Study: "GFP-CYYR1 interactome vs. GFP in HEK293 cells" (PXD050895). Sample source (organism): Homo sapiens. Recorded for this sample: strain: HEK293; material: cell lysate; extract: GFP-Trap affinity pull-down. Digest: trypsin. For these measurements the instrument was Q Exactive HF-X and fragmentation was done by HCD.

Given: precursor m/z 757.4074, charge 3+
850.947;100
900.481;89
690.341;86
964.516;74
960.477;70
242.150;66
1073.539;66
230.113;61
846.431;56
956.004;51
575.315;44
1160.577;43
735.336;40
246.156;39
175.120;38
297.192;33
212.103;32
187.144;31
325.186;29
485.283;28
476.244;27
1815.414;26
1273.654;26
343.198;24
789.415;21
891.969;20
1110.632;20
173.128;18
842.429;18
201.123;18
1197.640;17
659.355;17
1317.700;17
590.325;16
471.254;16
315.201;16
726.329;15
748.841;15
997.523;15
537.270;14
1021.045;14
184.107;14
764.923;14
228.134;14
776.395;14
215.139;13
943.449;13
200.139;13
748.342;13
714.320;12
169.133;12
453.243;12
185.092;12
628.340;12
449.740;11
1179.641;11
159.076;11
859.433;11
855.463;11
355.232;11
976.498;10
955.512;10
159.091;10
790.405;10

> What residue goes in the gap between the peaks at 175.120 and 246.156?
gap=71.036; residue=alanine (A); residue mass=71.037

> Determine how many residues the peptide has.
22 residues in total.

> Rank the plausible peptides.
AGTLQVGDRVLSINGVDVTEAR
Certainty: almost certain

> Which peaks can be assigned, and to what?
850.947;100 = y16^2
900.481;89 = y17^2
690.341;86 = y6
964.516;74 = y18^2
960.477;70 = y9
242.150;66 = internal LQ
1073.539;66 = y10
230.113;61 = b3
846.431;56 = y8
956.004;51 = y18-NH3^2
575.315;44 = y5
1160.577;43 = y11
735.336;40 = ?
246.156;39 = y2
175.120;38 = y1
297.192;33 = ?
212.103;32 = b3-H2O
187.144;31 = internal TL-CO
325.186;29 = b4-H2O
485.283;28 = ?
476.244;27 = y4
1815.414;26 = ?
1273.654;26 = y12
343.198;24 = b4
789.415;21 = y7
891.969;20 = y17-NH3^2
1110.632;20 = b11
173.128;18 = internal LS-CO
842.429;18 = y16-NH3^2
201.123;18 = internal LS
1197.640;17 = b12
659.355;17 = ?
1317.700;17 = ?
590.325;16 = b12-H2O^2
471.254;16 = b5
315.201;16 = a4
726.329;15 = ?
748.841;15 = ?
997.523;15 = b10
537.270;14 = ?
1021.045;14 = y19^2
184.107;14 = ?
764.923;14 = y14^2
228.134;14 = internal QV
776.395;14 = ?
215.139;13 = internal TL
943.449;13 = y9-NH3
200.139;13 = internal QV-CO
748.342;13 = ?
714.320;12 = ?
169.133;12 = ?
453.243;12 = b5-H2O
185.092;12 = ?
628.340;12 = y12-H2O^2
449.740;11 = b9^2
1179.641;11 = b12-H2O
159.076;11 = internal GT
859.433;11 = ?
855.463;11 = ?
355.232;11 = ?
976.498;10 = ?
955.512;10 = y18-H2O^2
159.091;10 = ?
790.405;10 = ?

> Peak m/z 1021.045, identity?
Peak m/z 1021.045 -> y19^2: the last 19 residues (LQVGDRVLSINGVDVTEAR), charge 2+.